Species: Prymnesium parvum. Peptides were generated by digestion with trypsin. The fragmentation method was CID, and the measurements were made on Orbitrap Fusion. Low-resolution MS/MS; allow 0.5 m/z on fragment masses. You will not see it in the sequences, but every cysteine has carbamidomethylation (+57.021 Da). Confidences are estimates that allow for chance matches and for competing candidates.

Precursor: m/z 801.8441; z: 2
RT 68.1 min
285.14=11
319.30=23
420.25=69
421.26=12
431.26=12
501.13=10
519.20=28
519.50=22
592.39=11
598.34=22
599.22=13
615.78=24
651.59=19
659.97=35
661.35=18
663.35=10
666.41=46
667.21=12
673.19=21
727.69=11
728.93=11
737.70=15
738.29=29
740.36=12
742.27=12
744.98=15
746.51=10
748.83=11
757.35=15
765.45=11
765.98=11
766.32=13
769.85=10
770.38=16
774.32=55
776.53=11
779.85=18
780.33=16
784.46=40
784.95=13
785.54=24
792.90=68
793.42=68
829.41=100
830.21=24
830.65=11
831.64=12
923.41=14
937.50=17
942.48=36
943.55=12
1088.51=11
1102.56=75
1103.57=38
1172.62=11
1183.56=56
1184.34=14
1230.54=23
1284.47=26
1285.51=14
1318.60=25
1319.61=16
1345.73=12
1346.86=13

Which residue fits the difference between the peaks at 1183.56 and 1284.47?
Observed difference: 100.91. Matching residue: threonine (T). Residue mass: 101.05.

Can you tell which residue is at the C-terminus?
Arginine, R.

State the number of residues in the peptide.
Length: 14 residues.

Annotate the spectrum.
y3 319.30
y4 420.25
y5 519.20
y6 666.41
y7 829.41
y8 942.48
y9 1102.56
y10 1230.54
y10++ 615.78
y11++ 651.59
b5 501.13
b6 661.35
b7 774.32
b8 937.50
b10 1183.56
b11 1284.47
b7-NH3 757.35
prec-H2O++ 792.90
y4 isotope 421.26
y8 isotope 943.55
y9 isotope 1103.57
b11 isotope 1285.51

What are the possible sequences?
GDEAQCIYM(ox)VTSGR
Certainty: high, 99%
Other candidates: -

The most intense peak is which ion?
The peak at m/z 829.41 is y7: the last 7 residues (YMVTSGR), charge 1+.